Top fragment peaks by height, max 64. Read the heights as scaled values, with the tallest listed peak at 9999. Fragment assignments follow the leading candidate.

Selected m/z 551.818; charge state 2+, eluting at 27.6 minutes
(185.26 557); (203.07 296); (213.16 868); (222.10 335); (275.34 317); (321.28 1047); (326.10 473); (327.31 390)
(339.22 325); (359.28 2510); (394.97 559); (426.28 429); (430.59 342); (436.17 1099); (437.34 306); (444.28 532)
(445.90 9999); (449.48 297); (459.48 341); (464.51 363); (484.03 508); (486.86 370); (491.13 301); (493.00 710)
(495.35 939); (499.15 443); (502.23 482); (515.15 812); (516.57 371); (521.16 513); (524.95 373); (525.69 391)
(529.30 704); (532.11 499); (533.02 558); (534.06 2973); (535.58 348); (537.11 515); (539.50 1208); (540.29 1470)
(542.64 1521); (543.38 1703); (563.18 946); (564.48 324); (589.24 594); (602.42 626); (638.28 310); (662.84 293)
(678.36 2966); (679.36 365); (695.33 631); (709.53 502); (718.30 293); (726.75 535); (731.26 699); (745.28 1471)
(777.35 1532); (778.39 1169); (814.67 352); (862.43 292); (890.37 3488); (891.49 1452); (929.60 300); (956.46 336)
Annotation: 321.28: y2 +C(pam)K, 563.18: y4 +NK, 678.36: y5 +D, 777.35: y6 +V, 890.37: y7 +L, 445.90: y7 2+, 495.35: y8 2+ +V, 213.16: b2 +IV, 326.10: b3 +L, 540.29: b5 +VD, 956.46: b8 +NKC(pam), 185.26: a2, 542.64: p-H2O 2+, 679.36: y5 13C, 891.49: y7 13C
Best candidate: IVLVDNKC(pam)K 90%
Mods: propionamide on C8
Molecular formula: C48H87N13O14S
Calculated monoisotopic mass: 1101.6216 Da
Explained intensity: 48%
Cleavages seen: 7 of 8
Organism: Homo sapiens

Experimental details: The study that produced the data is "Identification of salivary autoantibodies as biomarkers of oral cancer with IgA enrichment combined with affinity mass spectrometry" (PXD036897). Origin (species): Homo sapiens. Sample details: run type: fraction series; strain: OECM-1 and SCC4 cell lysate (mixed); material: antigens immunoprecipitated with salivary IgA; treatment: pull-down with pooled salivary IgA (peptide M beads); extract: SDS-PAGE in-gel tryptic digest; fraction: gel slice 10. Digestion was done with trypsin. Tandem mass spectra were obtained on LTQ Orbitrap XL by means of CID fragmentation. Fragments were measured at unit resolution, so match them within 0.5 m/z.